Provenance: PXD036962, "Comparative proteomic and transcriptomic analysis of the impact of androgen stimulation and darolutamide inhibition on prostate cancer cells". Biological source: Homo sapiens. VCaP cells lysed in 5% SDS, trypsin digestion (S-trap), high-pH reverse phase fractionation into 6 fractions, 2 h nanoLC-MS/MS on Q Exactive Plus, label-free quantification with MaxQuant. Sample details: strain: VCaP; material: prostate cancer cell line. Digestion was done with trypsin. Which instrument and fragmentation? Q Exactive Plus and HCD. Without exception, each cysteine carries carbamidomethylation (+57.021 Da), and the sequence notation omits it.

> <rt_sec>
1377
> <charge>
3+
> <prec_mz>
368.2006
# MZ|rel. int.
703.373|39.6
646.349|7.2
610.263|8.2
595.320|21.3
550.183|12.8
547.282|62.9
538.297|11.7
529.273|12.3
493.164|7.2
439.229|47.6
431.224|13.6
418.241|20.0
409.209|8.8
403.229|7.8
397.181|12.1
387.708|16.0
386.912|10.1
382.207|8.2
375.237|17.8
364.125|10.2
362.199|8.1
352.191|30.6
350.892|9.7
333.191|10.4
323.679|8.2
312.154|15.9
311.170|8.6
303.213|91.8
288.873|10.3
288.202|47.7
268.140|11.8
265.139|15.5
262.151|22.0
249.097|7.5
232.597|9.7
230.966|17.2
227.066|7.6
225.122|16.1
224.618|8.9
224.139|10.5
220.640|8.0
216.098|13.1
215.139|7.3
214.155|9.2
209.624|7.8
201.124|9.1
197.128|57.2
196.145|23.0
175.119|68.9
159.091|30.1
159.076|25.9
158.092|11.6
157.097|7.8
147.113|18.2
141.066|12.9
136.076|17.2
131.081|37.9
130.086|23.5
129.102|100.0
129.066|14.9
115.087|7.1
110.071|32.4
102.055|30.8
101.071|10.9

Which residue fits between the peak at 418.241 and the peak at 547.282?
Measured gap 129.041 versus residue mass 129.043: a match to glutamate (E).

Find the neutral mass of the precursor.
1101.580 Da, found by subtracting 1.00728 from the m/z and multiplying the difference by 3.

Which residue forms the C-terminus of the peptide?
Arginine (R).

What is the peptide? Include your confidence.
QLSAGVEDKR
How sure: confident, 99%

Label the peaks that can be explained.
int. GV-CO: 129.102
y2: 303.213
y1: 175.119
y4: 547.282
b5-H2O: 439.229
y6: 703.373
int. SA-CO: 131.081
E immonium: 102.055
y6^2+: 352.191
int. SA: 159.076
y3: 418.241
b2-NH3: 225.122
y7^2+: 387.708
b3-NH3: 312.154
y4-H2O^2+: 265.139
int. AG: 129.066
y8^2+: 431.224
int. SAG: 216.098
int. SA-H2O: 141.066
y4-H2O: 529.273
b6-H2O: 538.297
y1-NH3: 158.092
a1: 101.071
b2-H2O: 224.139
a2: 214.155
int. LS: 201.124
b3-H2O: 311.170
b4-H2O: 382.207
y5^2+: 323.679
precursor-H2O^3+: 362.199
int. GV: 157.097
y3^2+: 209.624
y5: 646.349